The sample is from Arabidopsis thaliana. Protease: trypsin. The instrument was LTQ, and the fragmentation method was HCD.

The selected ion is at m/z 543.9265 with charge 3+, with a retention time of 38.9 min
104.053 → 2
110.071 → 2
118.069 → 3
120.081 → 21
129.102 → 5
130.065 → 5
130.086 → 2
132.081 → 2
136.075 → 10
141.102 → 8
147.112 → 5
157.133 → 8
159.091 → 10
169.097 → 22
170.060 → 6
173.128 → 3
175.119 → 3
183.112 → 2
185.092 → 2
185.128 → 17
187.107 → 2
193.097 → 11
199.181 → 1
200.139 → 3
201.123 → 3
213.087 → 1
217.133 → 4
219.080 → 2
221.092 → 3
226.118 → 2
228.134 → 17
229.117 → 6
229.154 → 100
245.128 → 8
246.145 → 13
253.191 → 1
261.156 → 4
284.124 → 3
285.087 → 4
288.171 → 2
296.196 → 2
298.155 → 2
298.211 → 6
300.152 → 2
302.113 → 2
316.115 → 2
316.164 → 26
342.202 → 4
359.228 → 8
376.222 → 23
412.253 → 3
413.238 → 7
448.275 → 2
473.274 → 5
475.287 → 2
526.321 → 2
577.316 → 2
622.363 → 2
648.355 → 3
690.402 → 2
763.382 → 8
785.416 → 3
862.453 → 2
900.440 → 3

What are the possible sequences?
GYIDMSTVDAETSLK
P(correct): 99%

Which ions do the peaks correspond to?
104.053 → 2 Imm-M
110.071 → 2 n/a
118.069 → 3 n/a
120.081 → 21 n/a
129.102 → 5 y1-H2O
130.065 → 5 n/a
130.086 → 2 y1-NH3
132.081 → 2 n/a
136.075 → 10 Imm-Y
141.102 → 8 n/a
147.112 → 5 y1
157.133 → 8 n/a
159.091 → 10 n/a
169.097 → 22 n/a
170.060 → 6 n/a
173.128 → 3 n/a
175.119 → 3 n/a
183.112 → 2 n/a
185.092 → 2 n/a
185.128 → 17 n/a
187.107 → 2 n/a
193.097 → 11 a2
199.181 → 1 n/a
200.139 → 3 n/a
201.123 → 3 n/a
213.087 → 1 n/a
217.133 → 4 n/a
219.080 → 2 n/a
221.092 → 3 b2
226.118 → 2 n/a
228.134 → 17 n/a
229.117 → 6 n/a
229.154 → 100 n/a
245.128 → 8 n/a
246.145 → 13 n/a
253.191 → 1 n/a
261.156 → 4 n/a
284.124 → 3 n/a
285.087 → 4 n/a
288.171 → 2 n/a
296.196 → 2 n/a
298.155 → 2 n/a
298.211 → 6 n/a
300.152 → 2 n/a
302.113 → 2 n/a
316.115 → 2 n/a
316.164 → 26 b3-H2O
342.202 → 4 n/a
359.228 → 8 n/a
376.222 → 23 n/a
412.253 → 3 n/a
413.238 → 7 n/a
448.275 → 2 y4
473.274 → 5 n/a
475.287 → 2 n/a
526.321 → 2 n/a
577.316 → 2 y5
622.363 → 2 n/a
648.355 → 3 y6
690.402 → 2 n/a
763.382 → 8 y7
785.416 → 3 n/a
862.453 → 2 y8
900.440 → 3 n/a

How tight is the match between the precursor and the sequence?
The theoretical m/z is 543.9274, which gives an error of -1.6 ppm.